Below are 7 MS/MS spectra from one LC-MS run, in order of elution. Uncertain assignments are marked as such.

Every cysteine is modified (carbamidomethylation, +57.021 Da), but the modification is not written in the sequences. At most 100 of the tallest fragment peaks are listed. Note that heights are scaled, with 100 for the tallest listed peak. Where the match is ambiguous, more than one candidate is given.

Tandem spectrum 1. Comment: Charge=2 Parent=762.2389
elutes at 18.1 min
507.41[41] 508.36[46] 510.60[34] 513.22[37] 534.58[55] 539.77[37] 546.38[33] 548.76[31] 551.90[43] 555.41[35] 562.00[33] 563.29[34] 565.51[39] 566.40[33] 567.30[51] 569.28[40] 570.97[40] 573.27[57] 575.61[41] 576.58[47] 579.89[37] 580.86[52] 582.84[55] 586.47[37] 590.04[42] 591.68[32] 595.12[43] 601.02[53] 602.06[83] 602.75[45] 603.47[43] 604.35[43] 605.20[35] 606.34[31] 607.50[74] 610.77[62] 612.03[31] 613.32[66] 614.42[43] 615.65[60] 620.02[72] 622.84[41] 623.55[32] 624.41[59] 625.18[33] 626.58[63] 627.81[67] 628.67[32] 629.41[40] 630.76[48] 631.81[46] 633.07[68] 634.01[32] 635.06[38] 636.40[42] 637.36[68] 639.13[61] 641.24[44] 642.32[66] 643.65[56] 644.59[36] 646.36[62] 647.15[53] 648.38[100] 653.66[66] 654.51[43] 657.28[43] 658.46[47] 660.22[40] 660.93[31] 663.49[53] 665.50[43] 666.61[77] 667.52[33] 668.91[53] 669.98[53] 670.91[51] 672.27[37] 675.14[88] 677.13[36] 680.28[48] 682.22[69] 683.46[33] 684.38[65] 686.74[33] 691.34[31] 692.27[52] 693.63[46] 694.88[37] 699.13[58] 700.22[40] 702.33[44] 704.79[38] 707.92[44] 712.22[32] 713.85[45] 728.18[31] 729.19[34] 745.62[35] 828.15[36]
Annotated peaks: nothing assigned
Matches: no confident match

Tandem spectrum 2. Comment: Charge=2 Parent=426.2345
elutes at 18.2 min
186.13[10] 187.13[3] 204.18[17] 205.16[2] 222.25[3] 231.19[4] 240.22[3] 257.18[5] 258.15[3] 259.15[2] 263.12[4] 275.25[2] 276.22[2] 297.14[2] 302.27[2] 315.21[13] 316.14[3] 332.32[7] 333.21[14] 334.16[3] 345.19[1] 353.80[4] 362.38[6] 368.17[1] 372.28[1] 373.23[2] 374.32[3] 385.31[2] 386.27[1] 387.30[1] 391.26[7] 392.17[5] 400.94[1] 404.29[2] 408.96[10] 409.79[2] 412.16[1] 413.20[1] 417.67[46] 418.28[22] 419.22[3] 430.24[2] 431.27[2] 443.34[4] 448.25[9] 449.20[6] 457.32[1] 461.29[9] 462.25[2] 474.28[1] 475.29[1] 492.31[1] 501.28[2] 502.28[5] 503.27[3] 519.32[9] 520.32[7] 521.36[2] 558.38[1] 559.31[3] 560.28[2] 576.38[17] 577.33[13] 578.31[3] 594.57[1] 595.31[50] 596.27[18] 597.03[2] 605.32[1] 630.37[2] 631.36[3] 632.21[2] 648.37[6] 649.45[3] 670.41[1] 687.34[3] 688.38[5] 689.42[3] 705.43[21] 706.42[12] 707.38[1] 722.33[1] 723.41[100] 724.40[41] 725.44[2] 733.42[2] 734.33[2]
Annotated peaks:
y2-H2O 186.13
y2 204.18
b2-NH3 240.22
b2 257.18
y3-H2O 315.21
y3 333.21
parent-H2O^2+ 417.67
y4-H2O 430.24
y4-NH3 431.27
y4 448.25
b4-NH3 502.28
b4 519.32
y5 595.31
y5 isotope 596.27
b5-NH3 631.36
b5-NH3 isotope 632.21
b5 648.37
b5 isotope 649.45
b6-H2O 687.34
b6-NH3 688.38
b6-NH3 isotope 689.42
b6 705.43
y6 723.41
y6 isotope 724.40
Matches:
  KKFDEGK, probability 90%

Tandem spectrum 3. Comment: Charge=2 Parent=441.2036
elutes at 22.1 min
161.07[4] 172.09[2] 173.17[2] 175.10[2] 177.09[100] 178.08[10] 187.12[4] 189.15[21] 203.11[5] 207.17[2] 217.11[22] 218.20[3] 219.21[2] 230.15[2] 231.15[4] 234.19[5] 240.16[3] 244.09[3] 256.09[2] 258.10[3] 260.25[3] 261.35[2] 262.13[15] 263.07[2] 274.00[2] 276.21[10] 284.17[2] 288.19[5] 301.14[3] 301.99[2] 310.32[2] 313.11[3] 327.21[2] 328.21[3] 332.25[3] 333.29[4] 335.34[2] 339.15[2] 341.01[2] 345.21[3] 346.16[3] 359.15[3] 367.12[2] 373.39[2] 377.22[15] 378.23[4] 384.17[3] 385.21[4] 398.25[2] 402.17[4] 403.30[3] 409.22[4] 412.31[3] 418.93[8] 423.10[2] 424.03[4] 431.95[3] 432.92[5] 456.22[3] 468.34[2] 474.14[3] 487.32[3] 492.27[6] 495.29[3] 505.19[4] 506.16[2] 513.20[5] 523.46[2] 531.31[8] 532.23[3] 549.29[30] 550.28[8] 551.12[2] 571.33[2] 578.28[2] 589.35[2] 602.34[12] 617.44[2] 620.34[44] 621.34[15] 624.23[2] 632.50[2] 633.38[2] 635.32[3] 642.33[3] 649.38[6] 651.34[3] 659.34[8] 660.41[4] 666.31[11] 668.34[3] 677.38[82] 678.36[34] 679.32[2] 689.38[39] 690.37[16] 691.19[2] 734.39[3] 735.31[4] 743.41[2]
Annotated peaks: nothing assigned
Matches: unidentified

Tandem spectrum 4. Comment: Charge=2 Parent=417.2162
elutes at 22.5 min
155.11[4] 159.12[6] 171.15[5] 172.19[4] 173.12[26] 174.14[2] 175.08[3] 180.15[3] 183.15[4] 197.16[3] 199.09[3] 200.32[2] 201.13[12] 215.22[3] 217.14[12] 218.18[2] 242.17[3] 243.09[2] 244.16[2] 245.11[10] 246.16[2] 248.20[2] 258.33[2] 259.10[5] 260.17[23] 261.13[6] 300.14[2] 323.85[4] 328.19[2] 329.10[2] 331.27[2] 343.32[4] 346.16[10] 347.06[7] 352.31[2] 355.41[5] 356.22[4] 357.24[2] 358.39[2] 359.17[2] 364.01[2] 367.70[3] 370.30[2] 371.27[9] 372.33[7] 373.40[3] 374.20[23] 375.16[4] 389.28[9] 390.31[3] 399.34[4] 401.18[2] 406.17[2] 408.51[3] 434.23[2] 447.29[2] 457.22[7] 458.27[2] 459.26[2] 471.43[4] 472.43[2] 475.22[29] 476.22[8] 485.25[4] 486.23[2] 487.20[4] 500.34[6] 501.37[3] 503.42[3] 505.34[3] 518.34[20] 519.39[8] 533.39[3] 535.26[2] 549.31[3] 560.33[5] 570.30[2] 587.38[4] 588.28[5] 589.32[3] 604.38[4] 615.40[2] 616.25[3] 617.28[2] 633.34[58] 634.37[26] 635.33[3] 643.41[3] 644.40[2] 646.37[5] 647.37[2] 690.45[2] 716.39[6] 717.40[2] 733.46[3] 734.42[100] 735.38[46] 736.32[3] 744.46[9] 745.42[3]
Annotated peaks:
a2 173.12
b2-H2O 183.15
b2 201.13
y2-H2O 242.17
y2 260.17
y3-H2O 371.27
y3 389.28
y3 isotope 390.31
y4-H2O 500.34
y4 518.34
y4 isotope 519.39
y5 633.34
y5 isotope 634.37
y6-H2O 716.39
y6 734.42
y6 isotope 735.38
Matches:
  VTDEEIK, probability 85%

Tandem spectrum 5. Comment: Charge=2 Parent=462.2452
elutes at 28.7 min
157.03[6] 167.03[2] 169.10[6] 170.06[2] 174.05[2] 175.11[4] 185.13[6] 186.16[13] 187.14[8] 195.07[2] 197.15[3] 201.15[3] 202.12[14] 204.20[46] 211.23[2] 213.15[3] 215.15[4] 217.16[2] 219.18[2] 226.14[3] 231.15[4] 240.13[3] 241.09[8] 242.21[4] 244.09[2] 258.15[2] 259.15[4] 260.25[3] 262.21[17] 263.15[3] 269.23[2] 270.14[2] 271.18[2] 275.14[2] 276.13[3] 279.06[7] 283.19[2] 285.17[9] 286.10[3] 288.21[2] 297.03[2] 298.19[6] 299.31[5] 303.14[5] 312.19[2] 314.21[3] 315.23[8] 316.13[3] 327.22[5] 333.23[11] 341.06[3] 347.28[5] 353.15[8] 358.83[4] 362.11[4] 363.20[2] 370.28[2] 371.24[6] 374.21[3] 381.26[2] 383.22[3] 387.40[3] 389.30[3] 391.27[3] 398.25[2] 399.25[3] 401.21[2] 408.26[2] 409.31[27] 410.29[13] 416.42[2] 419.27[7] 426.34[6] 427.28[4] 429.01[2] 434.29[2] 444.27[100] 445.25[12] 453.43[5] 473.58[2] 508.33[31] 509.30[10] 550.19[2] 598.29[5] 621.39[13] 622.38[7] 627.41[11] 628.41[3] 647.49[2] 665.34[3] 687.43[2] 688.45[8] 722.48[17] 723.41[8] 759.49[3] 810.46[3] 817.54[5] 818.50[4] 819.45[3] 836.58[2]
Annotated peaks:
b2-NH3 185.13
b2 202.12
y2 262.21
a3 275.14
b3-H2O 285.17
b3 303.14
y3-H2O 391.27
b4-H2O 398.25
b4-NH3 399.25
y3 409.31
y4 508.33
y4 isotope 509.30
y5 621.39
y5 isotope 622.38
y6 722.48
y6 isotope 723.41
b7-H2O 759.49
Matches:
  SNTIVFDK, probability 95%

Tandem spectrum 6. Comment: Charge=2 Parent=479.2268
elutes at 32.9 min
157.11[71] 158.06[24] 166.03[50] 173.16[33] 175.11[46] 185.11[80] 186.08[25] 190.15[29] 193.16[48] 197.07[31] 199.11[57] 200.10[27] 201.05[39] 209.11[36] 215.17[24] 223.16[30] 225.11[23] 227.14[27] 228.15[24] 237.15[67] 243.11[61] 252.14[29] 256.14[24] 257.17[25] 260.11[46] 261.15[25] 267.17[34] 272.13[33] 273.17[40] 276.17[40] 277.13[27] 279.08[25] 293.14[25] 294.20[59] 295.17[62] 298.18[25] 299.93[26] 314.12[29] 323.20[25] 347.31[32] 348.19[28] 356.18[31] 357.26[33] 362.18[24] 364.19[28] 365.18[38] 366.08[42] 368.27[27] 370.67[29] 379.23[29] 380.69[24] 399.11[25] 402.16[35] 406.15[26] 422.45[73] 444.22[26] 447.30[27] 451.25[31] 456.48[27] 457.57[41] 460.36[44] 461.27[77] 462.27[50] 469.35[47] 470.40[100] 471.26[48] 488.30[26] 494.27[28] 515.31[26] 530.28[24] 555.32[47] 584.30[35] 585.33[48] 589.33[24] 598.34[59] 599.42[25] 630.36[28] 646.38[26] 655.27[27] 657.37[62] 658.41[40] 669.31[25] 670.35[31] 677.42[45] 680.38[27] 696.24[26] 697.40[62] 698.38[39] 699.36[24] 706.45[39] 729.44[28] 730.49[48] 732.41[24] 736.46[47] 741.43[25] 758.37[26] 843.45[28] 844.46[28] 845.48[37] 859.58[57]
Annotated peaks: nothing assigned
Matches: none found

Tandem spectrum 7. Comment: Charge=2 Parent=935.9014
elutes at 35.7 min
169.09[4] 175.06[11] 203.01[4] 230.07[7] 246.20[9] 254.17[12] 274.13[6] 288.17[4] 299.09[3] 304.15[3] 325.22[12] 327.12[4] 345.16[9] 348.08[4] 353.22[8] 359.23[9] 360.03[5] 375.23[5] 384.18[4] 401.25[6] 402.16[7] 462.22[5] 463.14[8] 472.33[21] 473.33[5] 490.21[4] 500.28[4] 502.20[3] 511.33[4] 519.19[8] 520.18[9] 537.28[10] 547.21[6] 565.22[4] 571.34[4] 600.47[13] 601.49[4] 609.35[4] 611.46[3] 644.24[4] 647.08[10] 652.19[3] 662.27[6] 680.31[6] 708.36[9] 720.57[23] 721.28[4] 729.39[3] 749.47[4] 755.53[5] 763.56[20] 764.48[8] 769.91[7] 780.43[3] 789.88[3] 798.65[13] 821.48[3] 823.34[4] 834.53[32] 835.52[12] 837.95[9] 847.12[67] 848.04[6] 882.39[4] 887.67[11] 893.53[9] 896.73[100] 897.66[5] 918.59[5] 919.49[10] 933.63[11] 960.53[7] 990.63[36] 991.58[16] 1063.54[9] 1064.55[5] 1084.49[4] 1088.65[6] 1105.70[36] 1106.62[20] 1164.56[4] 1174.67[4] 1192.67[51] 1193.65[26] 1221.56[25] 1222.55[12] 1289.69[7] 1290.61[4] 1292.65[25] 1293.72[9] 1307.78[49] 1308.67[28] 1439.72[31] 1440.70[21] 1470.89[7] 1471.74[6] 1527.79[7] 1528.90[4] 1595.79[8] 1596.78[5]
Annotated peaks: nothing assigned
Matches: unknown

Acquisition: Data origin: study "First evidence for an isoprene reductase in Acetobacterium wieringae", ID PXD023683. Pooled cell aggregates bead-beaten, 30 kDa filter washed, FASP with DTT/iodoacetamide and trypsin; nanoLC C18 30 min gradient, Orbitrap Fusion Lumos positive ESI data-dependent acquisition, label-free. Recorded for this sample: organism: enrichment culture (Acetobacterium wieringae and Comamonas sp.); material: cells; medium: H2/bicarbonate minimal medium; treatment: isoprene; time: 10 days. Proteolysis was carried out with trypsin. Acquisition: HCD on Orbitrap Fusion Lumos. The fragment scans are low resolution (about ±0.5 m/z).